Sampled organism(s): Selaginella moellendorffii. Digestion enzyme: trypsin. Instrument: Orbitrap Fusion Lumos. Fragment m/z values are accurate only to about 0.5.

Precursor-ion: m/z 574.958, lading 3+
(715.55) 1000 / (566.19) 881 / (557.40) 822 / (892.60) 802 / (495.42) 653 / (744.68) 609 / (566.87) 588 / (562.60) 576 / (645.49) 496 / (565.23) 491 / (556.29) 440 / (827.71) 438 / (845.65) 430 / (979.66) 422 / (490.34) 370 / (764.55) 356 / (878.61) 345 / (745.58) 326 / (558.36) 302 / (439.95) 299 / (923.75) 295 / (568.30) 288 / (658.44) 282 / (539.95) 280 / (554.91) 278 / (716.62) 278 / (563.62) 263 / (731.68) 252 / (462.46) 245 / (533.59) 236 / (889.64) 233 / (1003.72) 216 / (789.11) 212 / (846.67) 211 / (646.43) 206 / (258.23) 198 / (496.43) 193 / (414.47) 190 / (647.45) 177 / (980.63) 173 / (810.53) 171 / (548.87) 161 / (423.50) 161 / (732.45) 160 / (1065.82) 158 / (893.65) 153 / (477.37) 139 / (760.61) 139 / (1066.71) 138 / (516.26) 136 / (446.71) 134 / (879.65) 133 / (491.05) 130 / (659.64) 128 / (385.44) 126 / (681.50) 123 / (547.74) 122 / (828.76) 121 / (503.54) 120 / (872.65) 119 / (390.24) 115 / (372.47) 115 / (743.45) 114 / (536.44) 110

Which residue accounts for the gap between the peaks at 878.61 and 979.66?
The gap comes to 101.05. The residue that fits is threonine (T), residue mass 101.05.

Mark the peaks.
495.42: y4 | 658.44: y5 +Y | 715.55: y6 +G | 878.61: y7 +Y | 439.95: y7++ | 979.66: y8 +T | 539.95: y9++ +V | 385.44: b3 +RVE | 645.49: b5 +PY | 744.68: b6 +V | 845.65: b7 +T | 423.50: b7++ | 1065.82: b9 +YG | 533.59: b9++ | 789.11: b13++ | 490.34: y8++ or y12+++ | 496.43: y4 isotope | 646.43: b5 isotope | 659.64: y5 isotope | 716.62: y6 isotope | 745.58: b6 isotope | 846.67: b7 isotope | 879.65: y7 isotope | 980.63: y8 isotope

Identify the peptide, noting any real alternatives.
RVEPYVTYGYPNHK
Reliability: almost certain

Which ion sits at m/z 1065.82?
m/z 1065.82: b9, the first 9 residues (RVEPYVTYG), charge 1+.

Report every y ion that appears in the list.
y4, y5, y6, y7, y8 and y9.